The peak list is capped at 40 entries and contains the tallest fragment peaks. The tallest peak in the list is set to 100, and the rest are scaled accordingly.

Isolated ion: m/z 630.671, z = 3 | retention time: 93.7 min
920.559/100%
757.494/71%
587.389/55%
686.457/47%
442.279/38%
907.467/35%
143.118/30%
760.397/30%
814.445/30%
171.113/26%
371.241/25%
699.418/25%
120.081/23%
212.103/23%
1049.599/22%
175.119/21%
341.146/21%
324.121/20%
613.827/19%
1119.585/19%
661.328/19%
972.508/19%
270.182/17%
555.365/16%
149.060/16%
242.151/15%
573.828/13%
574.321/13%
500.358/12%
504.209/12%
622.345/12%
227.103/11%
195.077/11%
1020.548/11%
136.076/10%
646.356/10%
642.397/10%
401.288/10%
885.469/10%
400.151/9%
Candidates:
- AVVVTDSVFSADGSLAPVR - very high
Calculated mass: 1888.9894 Da
Backbone bonds with an ion: 11 of 18
Taxon: Mycobacterium tuberculosis
Order not fixed by the main ion series: A1-V2, V4-V8, S10-A11, P17-V18
Identified fragments: 120.081 -> imm(F) | 143.118 -> a2 | 171.113 -> b2 | 175.119 -> y1 | 270.182 -> b3 | 371.241 -> y3 | 442.279 -> y4 | 555.365 -> y5 | 642.397 -> y6 | 699.418 -> y7 | 814.445 -> y8 | 972.508 -> y10 | 1119.585 -> y11

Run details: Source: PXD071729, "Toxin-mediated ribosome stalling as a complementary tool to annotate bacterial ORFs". The specimen is from Mycobacterium tuberculosis H37Rv. The proteins had been digested by trypsin. The instrument was Orbitrap Eclipse.